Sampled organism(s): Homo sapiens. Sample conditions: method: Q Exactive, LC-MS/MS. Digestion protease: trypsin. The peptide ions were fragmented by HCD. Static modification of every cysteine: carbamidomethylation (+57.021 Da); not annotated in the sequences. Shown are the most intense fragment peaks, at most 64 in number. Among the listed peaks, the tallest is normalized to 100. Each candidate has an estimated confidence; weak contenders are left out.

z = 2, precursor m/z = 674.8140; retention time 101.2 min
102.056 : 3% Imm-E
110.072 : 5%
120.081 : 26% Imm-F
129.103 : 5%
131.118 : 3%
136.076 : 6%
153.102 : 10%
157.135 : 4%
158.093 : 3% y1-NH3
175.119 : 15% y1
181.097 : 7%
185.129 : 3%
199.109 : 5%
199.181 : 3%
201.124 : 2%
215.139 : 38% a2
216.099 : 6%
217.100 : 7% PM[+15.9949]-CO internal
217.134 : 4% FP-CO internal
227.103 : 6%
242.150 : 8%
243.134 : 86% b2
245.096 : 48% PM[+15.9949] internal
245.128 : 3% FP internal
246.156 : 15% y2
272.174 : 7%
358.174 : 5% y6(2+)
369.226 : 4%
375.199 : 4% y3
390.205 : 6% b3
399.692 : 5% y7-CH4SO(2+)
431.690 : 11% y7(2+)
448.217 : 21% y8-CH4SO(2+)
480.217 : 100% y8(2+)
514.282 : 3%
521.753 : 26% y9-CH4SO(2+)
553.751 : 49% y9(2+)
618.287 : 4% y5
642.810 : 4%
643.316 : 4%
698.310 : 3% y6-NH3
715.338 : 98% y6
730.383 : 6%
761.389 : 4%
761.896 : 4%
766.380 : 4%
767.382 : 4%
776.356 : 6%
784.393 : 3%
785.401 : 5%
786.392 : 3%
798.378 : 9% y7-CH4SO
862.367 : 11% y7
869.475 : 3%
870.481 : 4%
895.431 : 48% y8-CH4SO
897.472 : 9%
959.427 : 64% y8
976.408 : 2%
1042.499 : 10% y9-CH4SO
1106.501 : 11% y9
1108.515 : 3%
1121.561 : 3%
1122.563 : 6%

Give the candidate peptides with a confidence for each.
IEFPM[+15.9949]PNEEAR, 99%